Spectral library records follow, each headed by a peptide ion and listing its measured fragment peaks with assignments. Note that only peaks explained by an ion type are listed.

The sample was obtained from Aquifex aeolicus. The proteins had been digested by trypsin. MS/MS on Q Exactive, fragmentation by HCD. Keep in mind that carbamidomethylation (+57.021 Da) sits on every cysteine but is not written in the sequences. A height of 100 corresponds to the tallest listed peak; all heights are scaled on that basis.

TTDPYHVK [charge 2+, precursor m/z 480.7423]
175.1075	41	a2
185.0927	26	b2-H2O
203.1027	30	b2
246.1810	7	y2
300.1183	9	b3-H2O
318.1289	6	b3
322.1822	22	y5++
379.6941	5	y6++
383.2401	21	y3
398.1823	22	int(PYH)
400.1984	6	int(YHV)
497.2524	11	int(PYHV)
513.2110	15	int(DPYH)
546.3038	11	y4
643.3569	100	y5
758.3840	43	y6
859.4361	9	y7
Match probability: 99%

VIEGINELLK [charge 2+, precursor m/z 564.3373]
185.1649	98	a2
213.1597	32	b2
260.1967	7	y2
357.1766	7	int(INE)
373.2803	9	y3
399.2235	3	b4
502.3241	4	y4
616.3660	14	y5
786.4717	36	y7
897.5024	13	y8-H2O
915.5147	100	y8
Match probability: 99%

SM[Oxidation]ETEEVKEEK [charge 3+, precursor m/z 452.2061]
171.0768	74	b2-CH4SO
203.1015	23	y3++
213.0872	23	int(ET-H2O)
231.0979	26	int(ET)
235.0743	44	b2
258.1448	50	y2-H2O
259.0918	15	int(EE)
276.1553	58	y2
300.1214	14	b3-CH4SO
316.6861	41	y5++
372.2020	17	y6-H2O++
387.1890	28	y3-H2O
405.1993	22	y3
430.8742	99	prec-CH4SO+++
436.7213	20	y7-H2O++
496.2550	40	y8++
533.2893	78	y4
551.7676	100	y9-H2O++
560.7728	46	y9++
632.3585	21	y5
659.2553	21	b6-CH4SO
761.4080	32	y6
890.4473	31	y7
Match probability: 99%

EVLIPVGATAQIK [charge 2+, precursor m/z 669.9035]
169.1329	4	int(PV-CO)
185.1643	3	int(VL-CO)
197.1286	8	int(PV)
199.1803	9	int(LI-CO)
201.1233	20	a2
211.1075	4	b2-H2O
213.1596	3	int(VL)
227.1745	4	int(LI)
229.1181	51	b2
301.1512	3	int(TAQ)
324.1914	13	b3-H2O
325.1882	5	int(PVGA)
342.2020	44	b3
442.7619	15	y9++
459.2912	3	y4
560.3399	4	y5
688.3989	15	y7
787.4701	4	y8
866.5054	4	y9-H2O
884.5192	100	y9
997.6052	4	y10
Match probability: 99%

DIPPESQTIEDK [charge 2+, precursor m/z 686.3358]
201.1238	18	a2
227.1043	3	int(PE)
229.1180	3	b2
262.1400	7	y2
324.1564	2	int(PPE)
391.1846	2	y3
514.7459	2	y9-H2O++
523.7527	15	y9++
572.2797	100	y10++
820.4044	4	y7
949.4468	2	y8
1046.4980	18	y9
1143.5513	11	y10
Match probability: 99%